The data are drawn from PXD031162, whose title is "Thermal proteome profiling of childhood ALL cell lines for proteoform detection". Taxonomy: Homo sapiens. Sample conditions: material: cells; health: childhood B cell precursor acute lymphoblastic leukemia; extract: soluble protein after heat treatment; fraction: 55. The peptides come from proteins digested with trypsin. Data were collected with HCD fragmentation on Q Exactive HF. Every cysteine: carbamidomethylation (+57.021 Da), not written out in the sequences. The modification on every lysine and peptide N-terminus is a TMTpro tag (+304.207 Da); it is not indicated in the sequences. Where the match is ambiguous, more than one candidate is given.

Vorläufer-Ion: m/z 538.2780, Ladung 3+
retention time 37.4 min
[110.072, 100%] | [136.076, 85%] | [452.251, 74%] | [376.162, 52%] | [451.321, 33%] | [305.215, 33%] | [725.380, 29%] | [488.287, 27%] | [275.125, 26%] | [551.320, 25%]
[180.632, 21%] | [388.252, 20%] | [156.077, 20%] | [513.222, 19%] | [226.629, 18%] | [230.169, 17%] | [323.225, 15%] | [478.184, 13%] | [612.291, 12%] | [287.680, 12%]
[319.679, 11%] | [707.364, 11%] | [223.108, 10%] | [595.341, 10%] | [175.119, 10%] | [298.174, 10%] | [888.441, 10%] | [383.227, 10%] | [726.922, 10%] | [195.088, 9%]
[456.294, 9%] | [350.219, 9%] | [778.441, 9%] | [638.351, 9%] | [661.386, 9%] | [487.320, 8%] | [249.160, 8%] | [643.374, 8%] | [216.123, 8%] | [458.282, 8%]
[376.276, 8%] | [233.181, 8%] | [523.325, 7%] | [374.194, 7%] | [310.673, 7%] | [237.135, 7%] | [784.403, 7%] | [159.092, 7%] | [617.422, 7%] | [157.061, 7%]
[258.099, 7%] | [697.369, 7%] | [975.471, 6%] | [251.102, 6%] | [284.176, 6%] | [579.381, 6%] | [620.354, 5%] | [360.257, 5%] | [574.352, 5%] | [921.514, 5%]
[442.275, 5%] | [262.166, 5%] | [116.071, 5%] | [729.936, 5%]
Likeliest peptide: M[Oxidation]VSSYLVHHGY
Reliability: 0.99
Also possible: nothing close
PTMs: oxidation on M1; Formula: C67[13C]7H110N16[15N]2O20S; Precursor mass error: +5.1 ppm; Matched intensity: 57%; Bonds covered: 8 of 10; Peptide ends: one end was not made by the enzyme; Order not shown by the fragments: H9-Y11
Peak assignments:
* 110.07 = immonium H
* 136.08 = immonium Y
* 195.09 = int(HG)
* 223.11 = int(SY-CO)
* 237.14 = int(VH)
* 251.10 = int(SY)
* 275.13 = int(HH)
* 305.22 = tag ion
* 350.22 = int(LVH)
* 374.19 = int(VHH)
* 376.16 = y3
* 452.25 = b1
* 487.32 = b2-CH4SO
* 513.22 = y4
* 523.33 = a2
* 551.32 = b2
* 574.35 = b3-CH4SO
* 612.29 = y5
* 638.35 = b3
* 661.39 = b4-CH4SO
* 725.38 = b4
* 888.44 = b5
* 975.47 = y8